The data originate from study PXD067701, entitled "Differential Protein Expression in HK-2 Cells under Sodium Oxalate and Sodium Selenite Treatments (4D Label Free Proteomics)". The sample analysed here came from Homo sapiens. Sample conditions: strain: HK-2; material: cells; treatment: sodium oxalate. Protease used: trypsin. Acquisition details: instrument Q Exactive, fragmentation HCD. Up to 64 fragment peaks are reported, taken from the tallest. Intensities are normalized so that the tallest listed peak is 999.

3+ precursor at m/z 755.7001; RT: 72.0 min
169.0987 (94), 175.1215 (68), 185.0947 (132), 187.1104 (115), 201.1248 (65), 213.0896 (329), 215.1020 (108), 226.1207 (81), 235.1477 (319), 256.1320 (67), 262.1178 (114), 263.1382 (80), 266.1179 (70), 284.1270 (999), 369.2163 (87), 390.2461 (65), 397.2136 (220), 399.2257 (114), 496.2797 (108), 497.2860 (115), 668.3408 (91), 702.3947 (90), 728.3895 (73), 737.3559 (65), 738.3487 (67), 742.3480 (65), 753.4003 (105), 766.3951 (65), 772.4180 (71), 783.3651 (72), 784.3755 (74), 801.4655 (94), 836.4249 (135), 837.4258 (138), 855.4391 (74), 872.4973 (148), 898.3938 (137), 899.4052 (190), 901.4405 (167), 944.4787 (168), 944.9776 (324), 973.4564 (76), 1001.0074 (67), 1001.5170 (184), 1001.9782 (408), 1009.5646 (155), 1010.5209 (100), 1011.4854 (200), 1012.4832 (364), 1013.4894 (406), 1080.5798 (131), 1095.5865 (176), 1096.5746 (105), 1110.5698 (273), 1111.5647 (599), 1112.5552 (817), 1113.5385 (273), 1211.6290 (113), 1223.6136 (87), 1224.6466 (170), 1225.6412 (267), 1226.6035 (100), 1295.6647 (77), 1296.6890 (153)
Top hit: VYGGGC(+57.02)SEMLMAHAVTQLANR
Certainty: 0.99
Mods: carbamidomethylation on C6 | Elemental formula: C94H153N29O30S3 | Error: +12.5 ppm | Matched intensity: 19% | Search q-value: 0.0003 | Source protein: T-complex protein 1 subunit beta (CCT2, P78371) | Protein's organism: Homo sapiens | Residues whose order the peaks leave open: V1-Y2, G4-C6, S7-E8, M9-L10, T16-N20
Fragment matches: 175.1215 [y1] | 702.3947 [y6] | 801.4655 [y7] | 872.4973 [y8] | 1009.5646 [y9] | 1080.5798 [y10] | 1211.6290 [y11] | 728.3895 [y13++] | 836.4249 [y15++] | 973.4564 [y18++] | 1001.9782 [y19++] | 263.1382 [b2] | 496.2797 [y9-H2O++] | 784.3755 [y14-NH3++] | 235.1477 [a2]